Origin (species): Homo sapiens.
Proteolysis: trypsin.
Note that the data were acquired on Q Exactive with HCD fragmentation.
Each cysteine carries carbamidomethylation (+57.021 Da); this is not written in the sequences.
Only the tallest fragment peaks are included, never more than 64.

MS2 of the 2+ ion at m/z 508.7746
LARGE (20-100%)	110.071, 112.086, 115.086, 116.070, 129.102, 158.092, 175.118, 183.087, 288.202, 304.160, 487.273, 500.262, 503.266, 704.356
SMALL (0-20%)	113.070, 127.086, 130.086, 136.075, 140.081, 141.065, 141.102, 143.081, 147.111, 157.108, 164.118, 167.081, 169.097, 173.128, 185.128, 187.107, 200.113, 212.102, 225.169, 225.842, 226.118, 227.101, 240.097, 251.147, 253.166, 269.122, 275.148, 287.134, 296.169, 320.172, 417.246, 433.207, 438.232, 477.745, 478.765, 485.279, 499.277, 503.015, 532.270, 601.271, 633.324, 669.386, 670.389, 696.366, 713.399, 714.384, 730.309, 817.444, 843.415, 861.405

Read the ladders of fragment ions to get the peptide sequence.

Converting the precursor at m/z 508.7746 (2+) to neutral mass gives 1015.535 Da.

With water plus a proton (19.018) as the starting point, the y ladder from the C-terminus reads:
y1 175.118: +156.100 = R
y2 304.160: +129.042 = E
y3 433.207: +129.047 = E
y4 532.270: +99.063 = V
y5 633.324: +101.054 = T
y6 704.356: +71.032 = A
y7 817.444: +113.088 = L/I
Step from the final y ion to the whole peptide (MH+): 199.10 = possibly A + Q

b ions in order from the N-terminus, measured from a proton (1.007):
b? 200.113: +199.106 = possibly A + Q
b? 485.279: +285.166 = possibly V + W
b? 713.399: +228.120 = possibly D + L/I, or E + V
Between the last b ion and the whole peptide (MH+ - H2O): 285.13 = possibly E + R, or V + W

Combined: [199.106]LATVEER. These steps give only the mass of each gap. Any L could be I.

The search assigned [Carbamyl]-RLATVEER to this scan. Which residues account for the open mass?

Gap 199.106 -> [Carbamyl]-R (199.107)
Whole peptide: calculated 1015.541 Da, measured 1015.535.

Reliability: 90%
Marked peaks: 112.086 imm. R-NH3; 157.108 y1-H2O; 158.092 y1-NH3; 175.118 y1; 200.113 b1; 287.134 y2-NH3; 296.169 b2-NH3; 304.160 y2; 433.207 y3; 485.279 b4; 500.262 precursor-NH3++; 532.270 y4; 633.324 y5; 696.366 b6-NH3; 704.356 y6; 713.399 b6; 817.444 y7